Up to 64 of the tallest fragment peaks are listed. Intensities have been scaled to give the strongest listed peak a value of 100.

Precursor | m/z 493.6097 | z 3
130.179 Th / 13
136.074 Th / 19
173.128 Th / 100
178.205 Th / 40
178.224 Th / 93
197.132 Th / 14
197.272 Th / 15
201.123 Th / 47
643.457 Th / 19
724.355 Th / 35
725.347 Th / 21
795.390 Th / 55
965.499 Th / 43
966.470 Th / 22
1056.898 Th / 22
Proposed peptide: SILSLGLAC[Carbamidomethyl]FK[GG]R, 0.90
Modifications: carbamidomethylation on C9 and a diglycine remnant of ubiquitin on K11; Molecular formula: C65H111N19O18S; Mass error: -0.2 ppm; Matched intensity: 50%; Protein: Target of EGR1 protein 1 (TOE1, Q96GM8); Position in protein: 96-107; Organism: Homo sapiens; Precursor neutral mass: 1477.807 Da
Annotated peaks:
- a2, 173.128
- y5, 795.390
- b2, 201.123
- y7, 965.499
- y4, 724.355

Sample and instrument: The biological material was derived from Homo sapiens. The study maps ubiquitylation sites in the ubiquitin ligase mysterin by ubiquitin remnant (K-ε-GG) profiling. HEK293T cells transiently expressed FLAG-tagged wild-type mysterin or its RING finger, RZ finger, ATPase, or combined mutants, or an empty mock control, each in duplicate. Recorded for this sample: strain: HEK293T; material: cells; genotype: mysterin wild type overexpression; extract: K-ε-GG ubiquitin remnant peptide enrichment. The protease used was trypsin. Setup: Orbitrap Fusion Lumos, HCD.